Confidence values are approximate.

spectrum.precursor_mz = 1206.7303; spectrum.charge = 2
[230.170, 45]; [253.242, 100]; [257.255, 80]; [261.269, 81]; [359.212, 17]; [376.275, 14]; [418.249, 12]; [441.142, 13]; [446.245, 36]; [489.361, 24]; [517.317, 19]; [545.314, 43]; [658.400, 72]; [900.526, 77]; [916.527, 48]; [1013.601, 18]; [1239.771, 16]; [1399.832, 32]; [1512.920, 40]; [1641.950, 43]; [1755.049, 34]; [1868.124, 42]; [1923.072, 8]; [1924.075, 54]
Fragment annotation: y1+ +K(+229.16) (376.275), y2+ +I (489.361), y6+ (916.527), y10+ (1399.832), y11+ +I (1512.920), y12+ +E (1641.950), y13+ +I (1755.049), y14+ +L (1868.124), b1+ +(+229.16)-E (359.212), b2+ +S (446.245), b3+ +V (545.314), b4+ +L (658.400), b6+ +IE (900.526), b7+ +I (1013.601), b9+ +LL (1239.771), b15+ (1924.075), a2+ (418.249), a3+ (517.317), cleaved tag (230.170)
Shortlist:
* (+229.16)-ESVLIEILLTRPNTDIK(+229.16) - confident
Calculated monoisotopic mass: 2411.4405 Da | Share of listed intensity explained: 71% | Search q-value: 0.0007 | Source protein: Annexin (MGAL_10B036315, A0A8B6HKX6) | Protein positions: 8-24 | Protein's organism: Mytilus galloprovincialis | Neutral mass: 2411.446 Da | Order not shown by the fragments: T10-R11, P12-D15

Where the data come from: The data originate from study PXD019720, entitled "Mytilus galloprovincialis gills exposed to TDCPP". The sample analysed here came from Mytilus galloprovincialis. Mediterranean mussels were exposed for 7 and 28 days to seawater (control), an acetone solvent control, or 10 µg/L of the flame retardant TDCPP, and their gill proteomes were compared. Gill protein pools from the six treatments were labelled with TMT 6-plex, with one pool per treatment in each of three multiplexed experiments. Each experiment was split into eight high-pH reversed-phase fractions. Cleaved with trypsin. Acquisition was done on LTQ Orbitrap Elite.